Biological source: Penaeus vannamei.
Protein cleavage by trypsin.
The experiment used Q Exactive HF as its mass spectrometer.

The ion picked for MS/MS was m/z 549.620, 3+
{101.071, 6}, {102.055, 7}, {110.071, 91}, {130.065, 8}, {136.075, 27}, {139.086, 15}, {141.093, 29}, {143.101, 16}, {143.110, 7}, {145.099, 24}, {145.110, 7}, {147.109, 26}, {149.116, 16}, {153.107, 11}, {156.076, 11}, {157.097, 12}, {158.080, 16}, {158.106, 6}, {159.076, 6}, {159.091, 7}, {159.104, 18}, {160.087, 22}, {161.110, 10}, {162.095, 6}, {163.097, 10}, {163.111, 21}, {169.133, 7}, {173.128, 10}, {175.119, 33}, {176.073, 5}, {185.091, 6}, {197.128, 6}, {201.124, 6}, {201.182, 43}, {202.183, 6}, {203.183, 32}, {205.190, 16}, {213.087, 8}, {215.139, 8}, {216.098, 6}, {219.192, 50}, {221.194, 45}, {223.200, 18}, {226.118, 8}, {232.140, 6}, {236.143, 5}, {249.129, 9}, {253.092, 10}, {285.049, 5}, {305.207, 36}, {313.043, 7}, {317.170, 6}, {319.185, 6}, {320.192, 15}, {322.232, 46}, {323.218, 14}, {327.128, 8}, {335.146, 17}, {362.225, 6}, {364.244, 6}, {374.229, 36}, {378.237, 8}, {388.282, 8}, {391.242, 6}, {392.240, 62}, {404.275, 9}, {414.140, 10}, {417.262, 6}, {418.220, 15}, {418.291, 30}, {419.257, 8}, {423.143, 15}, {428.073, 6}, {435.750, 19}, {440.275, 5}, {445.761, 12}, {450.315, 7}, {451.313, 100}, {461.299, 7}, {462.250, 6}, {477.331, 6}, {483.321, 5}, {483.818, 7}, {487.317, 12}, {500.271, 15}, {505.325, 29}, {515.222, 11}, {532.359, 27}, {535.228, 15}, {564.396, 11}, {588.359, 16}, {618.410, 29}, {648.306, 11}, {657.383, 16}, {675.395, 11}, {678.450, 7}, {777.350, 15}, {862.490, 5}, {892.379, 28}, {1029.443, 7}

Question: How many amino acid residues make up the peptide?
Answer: 11 residues.

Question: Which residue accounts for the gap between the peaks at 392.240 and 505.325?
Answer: Gap of 113.085 observed, consistent with residue mass 113.084 for leucine or isoleucine (L/I).

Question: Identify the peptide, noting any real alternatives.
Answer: (itraq8)-SILHDEIAEC(cam)R
Conf.: 99%

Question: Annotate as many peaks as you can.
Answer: imm(E) = 102.055, imm(H) = 110.071, y1 = 175.119, y2 = 335.146, a1 = 364.244, b4++ = 378.237, b1 = 392.240, b5++ = 435.750, a2 = 477.331, b2-H2O = 487.317, b6++ = 500.271, b2 = 505.325, y8++ = 515.222, y4 = 535.228, b3 = 618.410, y5 = 648.306, y6 = 777.350, y7 = 892.379, y8 = 1029.443

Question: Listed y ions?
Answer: y1, y2, y4, y5, y6, y7 and y8.

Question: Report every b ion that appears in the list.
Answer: b1, b2, b3, b4, b5 and b6.

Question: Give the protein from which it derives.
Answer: Peptidase M24 domain-containing protein (C7M84_016421, A0A423SMZ4), residues 39 to 49.